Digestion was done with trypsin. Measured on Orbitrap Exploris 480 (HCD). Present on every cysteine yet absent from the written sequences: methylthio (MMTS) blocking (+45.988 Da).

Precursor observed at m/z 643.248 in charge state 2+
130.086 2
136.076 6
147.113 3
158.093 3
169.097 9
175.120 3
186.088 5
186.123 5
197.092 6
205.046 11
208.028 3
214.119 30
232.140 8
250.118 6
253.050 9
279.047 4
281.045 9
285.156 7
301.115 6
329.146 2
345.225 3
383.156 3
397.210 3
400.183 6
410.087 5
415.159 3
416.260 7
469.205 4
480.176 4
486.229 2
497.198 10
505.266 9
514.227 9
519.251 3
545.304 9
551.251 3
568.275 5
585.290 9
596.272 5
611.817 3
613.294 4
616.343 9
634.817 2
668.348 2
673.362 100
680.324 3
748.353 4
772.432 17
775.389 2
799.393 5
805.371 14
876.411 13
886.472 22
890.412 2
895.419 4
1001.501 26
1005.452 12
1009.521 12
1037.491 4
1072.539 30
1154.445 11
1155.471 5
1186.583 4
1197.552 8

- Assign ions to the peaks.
  147.11 (y1 +K); 397.21 (y3 +SY); 585.29 (y5 +ST); 748.35 (y6 +Y); 805.37 (y7 +G); 876.41 (y8 +A); 1005.45 (y9 +E); 1154.45 (y10 +C); 281.05 (b2 +MC); 410.09 (b3 +E); 130.09 (y1-17); 253.05 (a2); 136.08 (Y immonium)

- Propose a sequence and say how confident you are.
  #1 MCEAGYSTSYK (prob. 0.99)
Likely interfering peptide: VNADNVGAEALGR, charge 2, m/z 643.33; its peaks: 175.12 (y1); 214.12 (b2); 232.14 (y2); 285.16 (b3); 345.23 (y3); 400.18 (b4); 416.26 (y4); 514.23 (b5); 545.30 (y5); 613.29 (b6); 616.34 (y6); 673.36 (y7); 772.43 (y8); 886.47 (y9); 1001.50 (y10); 1072.54 (y11); 1186.58 (y12)